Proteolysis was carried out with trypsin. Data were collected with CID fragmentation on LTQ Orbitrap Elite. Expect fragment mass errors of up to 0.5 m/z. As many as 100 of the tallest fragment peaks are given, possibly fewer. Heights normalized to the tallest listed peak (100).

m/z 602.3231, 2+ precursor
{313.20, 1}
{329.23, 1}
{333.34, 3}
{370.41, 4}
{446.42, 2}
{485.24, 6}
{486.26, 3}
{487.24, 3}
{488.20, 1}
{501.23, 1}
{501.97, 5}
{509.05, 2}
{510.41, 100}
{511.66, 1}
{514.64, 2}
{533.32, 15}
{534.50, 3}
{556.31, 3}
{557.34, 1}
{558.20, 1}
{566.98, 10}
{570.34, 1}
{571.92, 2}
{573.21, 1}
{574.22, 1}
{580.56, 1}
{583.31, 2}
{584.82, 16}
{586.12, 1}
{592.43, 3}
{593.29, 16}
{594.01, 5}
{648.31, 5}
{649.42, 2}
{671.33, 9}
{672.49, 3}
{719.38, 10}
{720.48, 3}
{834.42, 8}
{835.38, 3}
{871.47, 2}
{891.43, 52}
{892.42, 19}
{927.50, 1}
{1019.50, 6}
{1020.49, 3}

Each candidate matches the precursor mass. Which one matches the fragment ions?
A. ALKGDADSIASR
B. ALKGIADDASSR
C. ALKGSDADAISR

It's A: ALKGDADSIASR.

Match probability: 99%
Interpreted peaks: y_3 (333.34), b_5 (485.24), b_5 iso1 (486.26), y_10++ (510.41), y_5 (533.32), y_5 iso1 (534.50), b_6 (556.31), b_6 iso1 (557.34), y_11++ (566.98), parent-H2O++ (593.29), y_6 (648.31), y_6 iso1 (649.42), b_7 (671.33), b_7 iso1 (672.49), y_7 (719.38), y_7 iso1 (720.48), y_8 (834.42), y_8 iso1 (835.38), b_9 (871.47), y_9 (891.43), y_9 iso1 (892.42), y_10 (1019.50), y_10 iso1 (1020.49)